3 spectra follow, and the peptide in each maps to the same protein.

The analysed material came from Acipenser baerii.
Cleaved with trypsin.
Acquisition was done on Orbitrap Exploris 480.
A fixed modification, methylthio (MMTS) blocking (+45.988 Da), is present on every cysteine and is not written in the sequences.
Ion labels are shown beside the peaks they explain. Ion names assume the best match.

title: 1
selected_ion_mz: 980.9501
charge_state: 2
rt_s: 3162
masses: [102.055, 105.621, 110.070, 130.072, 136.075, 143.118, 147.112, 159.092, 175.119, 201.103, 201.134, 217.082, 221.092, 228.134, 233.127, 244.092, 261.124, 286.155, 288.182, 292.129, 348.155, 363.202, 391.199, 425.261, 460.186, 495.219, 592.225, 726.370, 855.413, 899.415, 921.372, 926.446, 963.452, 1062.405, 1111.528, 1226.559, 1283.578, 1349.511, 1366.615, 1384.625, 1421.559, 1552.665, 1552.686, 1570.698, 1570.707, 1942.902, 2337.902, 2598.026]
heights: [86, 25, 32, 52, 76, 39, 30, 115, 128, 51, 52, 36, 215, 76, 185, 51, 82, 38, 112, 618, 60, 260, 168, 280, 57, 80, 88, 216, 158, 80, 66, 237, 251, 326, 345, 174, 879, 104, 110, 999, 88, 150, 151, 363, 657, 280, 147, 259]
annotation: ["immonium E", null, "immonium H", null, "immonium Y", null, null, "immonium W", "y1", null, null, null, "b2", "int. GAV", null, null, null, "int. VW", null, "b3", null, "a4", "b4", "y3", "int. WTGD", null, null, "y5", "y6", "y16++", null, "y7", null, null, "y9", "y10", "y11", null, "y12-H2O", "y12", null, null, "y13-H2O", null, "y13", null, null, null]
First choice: YGAVWTGDNAAEWDHLR
Est. probability: 99%

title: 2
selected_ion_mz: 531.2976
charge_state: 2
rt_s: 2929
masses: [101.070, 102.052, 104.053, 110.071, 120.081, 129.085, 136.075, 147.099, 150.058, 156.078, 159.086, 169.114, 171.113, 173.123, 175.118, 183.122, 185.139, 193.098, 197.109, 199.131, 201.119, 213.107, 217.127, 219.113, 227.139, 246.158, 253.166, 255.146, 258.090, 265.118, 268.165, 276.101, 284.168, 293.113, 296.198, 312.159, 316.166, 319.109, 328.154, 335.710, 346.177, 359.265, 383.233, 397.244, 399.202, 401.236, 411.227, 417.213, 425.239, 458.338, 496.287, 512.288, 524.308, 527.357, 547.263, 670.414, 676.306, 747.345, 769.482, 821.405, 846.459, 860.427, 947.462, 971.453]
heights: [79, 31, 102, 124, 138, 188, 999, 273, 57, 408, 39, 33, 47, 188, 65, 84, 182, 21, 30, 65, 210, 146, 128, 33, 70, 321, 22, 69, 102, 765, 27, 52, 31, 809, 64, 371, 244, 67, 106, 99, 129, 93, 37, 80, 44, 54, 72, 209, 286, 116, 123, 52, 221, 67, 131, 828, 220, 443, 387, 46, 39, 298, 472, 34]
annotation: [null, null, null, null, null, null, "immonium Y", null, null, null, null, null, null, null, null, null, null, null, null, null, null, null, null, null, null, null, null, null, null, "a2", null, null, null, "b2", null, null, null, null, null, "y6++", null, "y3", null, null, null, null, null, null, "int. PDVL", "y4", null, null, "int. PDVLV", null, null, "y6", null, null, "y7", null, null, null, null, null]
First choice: YEVPDVLVK
Est. probability: 85%

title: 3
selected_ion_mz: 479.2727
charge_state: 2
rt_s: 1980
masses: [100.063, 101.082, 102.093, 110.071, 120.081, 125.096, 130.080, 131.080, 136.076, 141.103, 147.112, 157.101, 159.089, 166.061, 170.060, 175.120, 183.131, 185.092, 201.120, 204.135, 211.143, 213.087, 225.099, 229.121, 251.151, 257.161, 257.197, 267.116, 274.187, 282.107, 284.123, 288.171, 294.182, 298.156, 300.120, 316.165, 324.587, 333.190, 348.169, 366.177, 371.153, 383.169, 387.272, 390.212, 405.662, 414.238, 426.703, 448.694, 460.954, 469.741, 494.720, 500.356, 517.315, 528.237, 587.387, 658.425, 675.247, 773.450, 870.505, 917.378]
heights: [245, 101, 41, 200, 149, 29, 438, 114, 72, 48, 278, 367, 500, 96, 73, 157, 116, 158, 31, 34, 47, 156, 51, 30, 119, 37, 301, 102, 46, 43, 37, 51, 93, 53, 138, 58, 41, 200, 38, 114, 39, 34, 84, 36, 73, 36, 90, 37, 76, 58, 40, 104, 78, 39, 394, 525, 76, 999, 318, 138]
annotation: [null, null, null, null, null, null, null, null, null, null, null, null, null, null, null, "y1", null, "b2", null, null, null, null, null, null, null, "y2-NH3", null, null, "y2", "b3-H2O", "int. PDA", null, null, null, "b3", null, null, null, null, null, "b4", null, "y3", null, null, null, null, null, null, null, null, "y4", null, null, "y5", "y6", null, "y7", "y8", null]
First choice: SPDASLLVR
Est. probability: 99%

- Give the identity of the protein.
  Neutral alpha-glucosidase AB (GANAB, A0AAD8CQL2, Acipenser oxyrinchus).

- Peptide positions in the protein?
  YEVPDVLVK (107-115), YGAVWTGDNAAEWDHLR (638-654), SPDASLLVR (681-689).

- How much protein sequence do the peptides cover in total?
  They cover 4% of the protein, 35 of its 839 residues.